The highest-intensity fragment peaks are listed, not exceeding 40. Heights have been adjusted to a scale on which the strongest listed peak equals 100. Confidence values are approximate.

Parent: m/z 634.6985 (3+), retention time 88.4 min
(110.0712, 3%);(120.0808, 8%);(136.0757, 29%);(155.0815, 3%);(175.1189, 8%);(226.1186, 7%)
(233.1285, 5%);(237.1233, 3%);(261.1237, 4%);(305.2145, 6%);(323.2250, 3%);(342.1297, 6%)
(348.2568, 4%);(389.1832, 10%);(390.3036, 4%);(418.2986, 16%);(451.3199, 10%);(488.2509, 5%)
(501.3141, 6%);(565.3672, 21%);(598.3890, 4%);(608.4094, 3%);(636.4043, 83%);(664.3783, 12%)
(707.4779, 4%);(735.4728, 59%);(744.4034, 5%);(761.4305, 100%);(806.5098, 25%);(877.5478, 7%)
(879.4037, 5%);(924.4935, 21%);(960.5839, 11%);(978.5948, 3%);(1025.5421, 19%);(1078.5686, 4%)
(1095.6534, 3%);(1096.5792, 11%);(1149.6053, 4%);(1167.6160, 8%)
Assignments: 175.1189 (y1), 501.3141 (y4), 664.3783 (y5), 761.4305 (y6), 924.4935 (y7), 1025.5421 (y8), 1096.5792 (y9), 1167.6160 (y10), 418.2986 (b1), 565.3672 (b2), 636.4043 (b3), 735.4728 (b4), 806.5098 (b5), 877.5478 (b6), 978.5948 (b7), 744.4034 (y6-NH3), 1078.5686 (y9-H2O), 1149.6053 (y10-H2O), 960.5839 (b7-H2O), 390.3036 (a1), 608.4094 (a3), 707.4779 (a4), 233.1285 (internal YP-CO), 261.1237 (internal YP), 389.1832 (internal PYQ), 488.2509 (internal PYQV), 120.0808 (immonium F), 136.0757 (immonium Y), 305.2145 (intact tag)
Assignment: (+304.21)-IFAVAATYPYQVVR
Probability: 99%
Modified residues: a TMTpro tag on the N-terminus; Molecular formula: C85[13C]7H141N19[15N]2O22; Mass error: +0.1 ppm; Cleavages seen: 11 of 13; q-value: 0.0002; Species: Rattus norvegicus; Observed mass: 1901.074 Da; Stretches of unproven order: Q11-V13

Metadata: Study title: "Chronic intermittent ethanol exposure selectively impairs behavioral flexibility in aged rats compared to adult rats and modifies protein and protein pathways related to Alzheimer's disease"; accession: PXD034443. Species: Rattus norvegicus. Experimental condition: material: hippocampus; time: aged (70 weeks old at start); tmt mix: ethanol gavage and water gavage rats; fraction: 1. Digestion protease: trypsin. Acquisition instrument: Q Exactive HF.